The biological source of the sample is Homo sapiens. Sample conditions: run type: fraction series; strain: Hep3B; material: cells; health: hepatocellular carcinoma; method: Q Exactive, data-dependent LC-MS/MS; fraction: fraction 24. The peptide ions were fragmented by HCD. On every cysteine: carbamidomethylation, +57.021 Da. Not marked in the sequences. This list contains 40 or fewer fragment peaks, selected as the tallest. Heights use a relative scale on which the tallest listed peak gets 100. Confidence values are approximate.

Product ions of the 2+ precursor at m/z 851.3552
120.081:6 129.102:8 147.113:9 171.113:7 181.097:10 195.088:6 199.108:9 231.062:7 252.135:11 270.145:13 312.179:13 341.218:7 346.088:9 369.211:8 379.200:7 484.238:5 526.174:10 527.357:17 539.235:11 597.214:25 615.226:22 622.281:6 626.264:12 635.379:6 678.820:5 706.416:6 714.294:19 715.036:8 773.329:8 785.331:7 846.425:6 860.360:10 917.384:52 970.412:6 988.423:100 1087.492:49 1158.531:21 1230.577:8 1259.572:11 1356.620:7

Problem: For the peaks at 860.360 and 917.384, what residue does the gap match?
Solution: For a gap of 57.024, the match is glycine (G), with residue mass 57.021.

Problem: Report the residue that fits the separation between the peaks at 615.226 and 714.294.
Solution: Subtraction gives 99.068, which matches the residue mass of valine (V) (99.068).

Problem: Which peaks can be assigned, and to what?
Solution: 147.113 is y1, 379.200 is y3, 539.235 is y4, 626.264 is y5, 773.329 is y6, 860.360 is y7, 917.384 is y8, 988.423 is y9, 1087.492 is y10, 1158.531 is y11, 1259.572 is y12, 1356.620 is y13, 678.820 is y13 2+, 231.062 is b2, 346.088 is b3, 615.226 is b6, 714.294 is b7, 785.331 is b8, 129.102 is y1-H2O, 970.412 is y9-H2O, 526.174 is b5-H2O, 597.214 is b6-H2O, 171.113 is AV internal, 181.097 is PT-H2O internal, 199.108 is PT internal, 252.135 is PTA-H2O internal, 270.145 is PTA internal, 369.211 is PTAV internal, 120.081 is imm(F)

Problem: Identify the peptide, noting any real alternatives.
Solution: DDDPTAVAGSFSCTMK
ID confidence: 0.99

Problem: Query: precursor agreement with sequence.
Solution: m/z (calc) = 851.3584; error = -3.7 ppm.

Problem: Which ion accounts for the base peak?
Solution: m/z 988.423 corresponds to y9, i.e. the last 9 residues (AGSFSCTMK), charge 1+.

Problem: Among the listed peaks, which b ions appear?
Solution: b2, b3, b6, b7 and b8.

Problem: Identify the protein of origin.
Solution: Coatomer subunit gamma-2 (COPG2, Q9UBF2), residues 711 to 726.